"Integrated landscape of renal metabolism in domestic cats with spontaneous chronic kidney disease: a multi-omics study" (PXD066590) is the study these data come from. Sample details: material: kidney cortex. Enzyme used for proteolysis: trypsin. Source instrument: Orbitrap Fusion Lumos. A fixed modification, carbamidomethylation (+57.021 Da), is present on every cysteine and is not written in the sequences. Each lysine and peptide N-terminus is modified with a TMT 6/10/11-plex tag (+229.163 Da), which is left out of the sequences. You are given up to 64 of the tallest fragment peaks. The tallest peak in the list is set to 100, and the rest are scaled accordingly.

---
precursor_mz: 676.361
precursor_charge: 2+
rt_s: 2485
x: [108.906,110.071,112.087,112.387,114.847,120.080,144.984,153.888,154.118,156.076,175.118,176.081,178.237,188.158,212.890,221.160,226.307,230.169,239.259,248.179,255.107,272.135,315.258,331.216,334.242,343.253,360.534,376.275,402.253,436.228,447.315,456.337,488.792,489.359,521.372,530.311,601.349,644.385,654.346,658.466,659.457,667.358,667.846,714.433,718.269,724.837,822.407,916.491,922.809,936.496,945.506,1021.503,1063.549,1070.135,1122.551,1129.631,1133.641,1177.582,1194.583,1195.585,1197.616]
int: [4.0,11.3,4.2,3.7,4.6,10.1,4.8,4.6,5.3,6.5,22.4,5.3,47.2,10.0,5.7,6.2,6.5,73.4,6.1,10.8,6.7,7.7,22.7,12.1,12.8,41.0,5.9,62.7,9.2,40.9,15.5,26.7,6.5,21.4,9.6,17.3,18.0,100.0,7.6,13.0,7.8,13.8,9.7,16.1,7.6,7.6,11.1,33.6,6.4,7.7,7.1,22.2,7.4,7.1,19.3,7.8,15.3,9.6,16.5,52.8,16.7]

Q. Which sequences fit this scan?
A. TAQAISDFNR (0.99)

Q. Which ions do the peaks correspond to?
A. 112.087 Imm-R-NH3 | 120.080 Imm-F | 175.118 y1 | 230.169 whole tag | 272.135 y2-NH3 | 331.216 b1 | 402.253 b2 | 436.228 y3 | 530.311 b3 | 601.349 b4 | 667.358 p-H2O++ | 667.846 p-NH3++ | 714.433 b5 | 822.407 y7 | 916.491 b7 | 1021.503 y9 | 1063.549 b8

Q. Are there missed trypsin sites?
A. Missed sites: 0.

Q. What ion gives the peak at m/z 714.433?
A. m/z 714.433 is assigned as b5, that is, the first 5 residues (TAQAI), charge 1+.

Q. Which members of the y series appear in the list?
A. y1, y3, y7 and y9.

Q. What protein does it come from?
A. acetyl-CoA carboxylase (ACACB, A0ABI8AE72), residues 2135 to 2144.